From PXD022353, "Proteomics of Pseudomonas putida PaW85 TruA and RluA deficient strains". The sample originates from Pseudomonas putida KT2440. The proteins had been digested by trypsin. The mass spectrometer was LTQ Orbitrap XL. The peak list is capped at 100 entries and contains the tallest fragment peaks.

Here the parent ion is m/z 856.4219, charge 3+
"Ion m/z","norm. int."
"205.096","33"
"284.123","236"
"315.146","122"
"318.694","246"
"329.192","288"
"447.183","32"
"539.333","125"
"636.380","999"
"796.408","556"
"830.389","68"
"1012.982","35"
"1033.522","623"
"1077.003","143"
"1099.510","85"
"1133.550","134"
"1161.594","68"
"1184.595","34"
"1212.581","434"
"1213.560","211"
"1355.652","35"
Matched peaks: 329.192 is y3, 539.333 is y5, 636.380 is y6, 318.694 is y6++, 796.408 is y7, 1355.652 is y12, 1184.595 is y20++, 1099.510 is b9, 1212.581 is b10, 284.123 is int. PAD
Candidates, best first:
1. AQYGIQHWDIPADYLC[Carbamidomethyl]PPIPGR	strong, 90%
PTMs: carbamidomethylation on C16
Error: +0.5 ppm
Matched intensity: 67%
Backbone bonds with an ion: 7 of 21
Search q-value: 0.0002
Order not fixed by the main ion series: A1-Q2, Y3-D9, P11-L15, P18-I19, P20-R22